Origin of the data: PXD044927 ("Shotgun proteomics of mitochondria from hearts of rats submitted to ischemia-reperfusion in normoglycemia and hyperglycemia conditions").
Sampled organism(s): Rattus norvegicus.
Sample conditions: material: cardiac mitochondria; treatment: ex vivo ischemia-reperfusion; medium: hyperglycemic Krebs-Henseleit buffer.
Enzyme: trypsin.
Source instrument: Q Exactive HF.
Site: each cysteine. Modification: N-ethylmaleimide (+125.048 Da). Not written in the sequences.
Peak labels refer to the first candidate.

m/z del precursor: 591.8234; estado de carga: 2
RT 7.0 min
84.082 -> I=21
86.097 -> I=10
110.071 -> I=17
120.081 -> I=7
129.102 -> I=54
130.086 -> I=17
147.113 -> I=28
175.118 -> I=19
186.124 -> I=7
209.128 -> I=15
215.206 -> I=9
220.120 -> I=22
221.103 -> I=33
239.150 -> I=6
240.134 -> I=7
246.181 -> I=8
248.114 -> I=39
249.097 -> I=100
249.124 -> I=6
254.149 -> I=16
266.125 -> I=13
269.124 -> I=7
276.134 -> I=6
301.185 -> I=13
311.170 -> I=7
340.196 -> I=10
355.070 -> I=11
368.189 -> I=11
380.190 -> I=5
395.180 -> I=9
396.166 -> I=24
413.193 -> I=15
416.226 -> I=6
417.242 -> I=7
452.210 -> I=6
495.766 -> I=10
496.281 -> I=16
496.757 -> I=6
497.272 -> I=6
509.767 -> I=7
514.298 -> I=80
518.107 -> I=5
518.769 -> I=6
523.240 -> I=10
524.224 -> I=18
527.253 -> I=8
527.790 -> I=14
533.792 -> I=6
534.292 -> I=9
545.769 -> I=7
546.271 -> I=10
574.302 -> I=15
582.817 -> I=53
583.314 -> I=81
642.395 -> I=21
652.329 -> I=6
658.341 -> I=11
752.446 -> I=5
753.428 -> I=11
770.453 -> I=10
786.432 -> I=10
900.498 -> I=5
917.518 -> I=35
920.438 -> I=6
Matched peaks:
- imm K-NH3, 84.082
- imm H, 110.071
- imm F, 120.081
- y1-H2O, 129.102
- y1-NH3, 130.086
- y1, 147.113
- y2, 246.181
- b2-H2O, 248.114
- b2-NH3, 249.097
- b2, 266.125
- internal PGN, 269.124
- internal FQ, 276.134
- b3-H2O, 395.180
- b3-NH3, 396.166
- b3, 413.193
- y4, 417.242
- y5-NH3, 497.272
- b9-H2O++, 509.767
- y5, 514.298
- b9++, 518.769
- b4-H2O, 523.240
- b4-NH3, 524.224
- y9++, 527.790
- parent-H2O++, 582.817
- parent-NH3++, 583.314
- y6, 642.395
- y7-NH3, 753.428
- y7, 770.453
- y8-NH3, 900.498
- y8, 917.518
- b8-NH3, 920.438
Peptide candidates:
1. QHFQKPGNVK [99%]
Modified residues: none
Intensity explained: 68%
Bonds covered: 8 of 9
Protein's organism: Rattus norvegicus
Order taken from the database: G7-N8